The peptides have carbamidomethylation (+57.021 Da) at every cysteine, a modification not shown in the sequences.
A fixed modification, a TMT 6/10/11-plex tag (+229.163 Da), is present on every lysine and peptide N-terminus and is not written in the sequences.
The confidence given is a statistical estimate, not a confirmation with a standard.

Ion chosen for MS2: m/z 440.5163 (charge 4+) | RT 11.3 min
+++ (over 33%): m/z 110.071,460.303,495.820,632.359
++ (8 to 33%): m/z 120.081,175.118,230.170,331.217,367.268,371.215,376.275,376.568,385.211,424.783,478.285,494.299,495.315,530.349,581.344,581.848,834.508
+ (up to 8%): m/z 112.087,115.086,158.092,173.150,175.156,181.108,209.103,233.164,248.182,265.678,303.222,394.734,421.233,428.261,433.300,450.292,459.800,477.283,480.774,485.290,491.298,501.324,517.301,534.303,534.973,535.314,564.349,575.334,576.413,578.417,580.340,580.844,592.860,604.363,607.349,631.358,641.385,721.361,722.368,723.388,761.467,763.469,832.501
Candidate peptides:
1. TFPGHAADKK - confident, 99%
Mods: only the fixed ones | Monoisotopic mass: 1758.0397 Da | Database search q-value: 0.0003 | From protein: Small ribosomal subunit protein uS19 (rpsS, A0A222EU17) | Residues: 79-88 | Precursor neutral mass: 1758.036 Da | Residues whose order the peaks leave open: none
Fragment assignments: y1+ = 376.275, y2++ = 367.268, y3++ = 424.783, y4++ = 460.303, y5++ = 495.820, y6++ = 564.349, y6+++ = 376.568, y7++ = 592.860, y8++ = 641.385, b1+ = 331.217, b2+ = 478.285, b3+ = 575.334, b4+ = 632.359, b5++ = 385.211, a1+ = 303.222, a2+ = 450.292, a4+ = 604.363, HA-CO internal = 181.108, HA internal = 209.103, imm H = 110.071, imm F = 120.081, tag ion = 230.170

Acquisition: The sample is from Qipengyuania flava. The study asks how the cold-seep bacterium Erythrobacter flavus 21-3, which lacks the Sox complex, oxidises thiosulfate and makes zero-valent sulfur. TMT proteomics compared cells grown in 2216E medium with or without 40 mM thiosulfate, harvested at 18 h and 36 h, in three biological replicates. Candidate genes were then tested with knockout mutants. Sample details: strain: 21-3; genome: CP032228; material: cells; genotype: wild type; medium: 2216E marine broth in artificial seawater. The protein sample was treated with trypsin for digestion. Data were collected with HCD fragmentation on Q Exactive Plus.